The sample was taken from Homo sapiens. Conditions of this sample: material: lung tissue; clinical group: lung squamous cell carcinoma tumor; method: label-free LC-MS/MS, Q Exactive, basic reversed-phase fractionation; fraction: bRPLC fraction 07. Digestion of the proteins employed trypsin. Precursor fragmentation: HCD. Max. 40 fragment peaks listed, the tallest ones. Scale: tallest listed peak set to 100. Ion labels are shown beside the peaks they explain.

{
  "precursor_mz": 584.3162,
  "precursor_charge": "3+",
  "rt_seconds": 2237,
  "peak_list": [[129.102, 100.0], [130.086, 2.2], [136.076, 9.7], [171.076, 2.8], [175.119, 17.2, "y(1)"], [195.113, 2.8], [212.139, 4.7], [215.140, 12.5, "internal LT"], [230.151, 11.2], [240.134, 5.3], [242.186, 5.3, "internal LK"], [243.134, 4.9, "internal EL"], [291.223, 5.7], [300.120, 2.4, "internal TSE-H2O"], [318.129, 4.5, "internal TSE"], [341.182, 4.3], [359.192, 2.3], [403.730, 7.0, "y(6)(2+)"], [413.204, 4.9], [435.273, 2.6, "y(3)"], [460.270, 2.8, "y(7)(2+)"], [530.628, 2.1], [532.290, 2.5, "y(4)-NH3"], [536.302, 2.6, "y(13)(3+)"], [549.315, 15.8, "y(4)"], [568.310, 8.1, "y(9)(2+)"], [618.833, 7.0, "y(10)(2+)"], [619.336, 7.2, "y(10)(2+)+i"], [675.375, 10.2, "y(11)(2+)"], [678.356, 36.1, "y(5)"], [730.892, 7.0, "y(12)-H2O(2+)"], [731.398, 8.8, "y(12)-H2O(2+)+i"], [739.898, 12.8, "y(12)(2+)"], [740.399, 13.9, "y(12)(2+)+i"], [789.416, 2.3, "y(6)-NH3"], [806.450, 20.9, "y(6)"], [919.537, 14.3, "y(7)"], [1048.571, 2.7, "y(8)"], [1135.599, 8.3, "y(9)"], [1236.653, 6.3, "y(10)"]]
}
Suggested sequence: [+43.0058]-TKELTSELKENFIR
Match confidence: firm
Modifications: carbamylation on the N-terminus; Precursor error: +0.4 ppm; Bond coverage: 12 of 13; Source protein: Neutrophil gelatinase-associated lipocalin (LCN2, P80188); Order taken from the database: F12-I13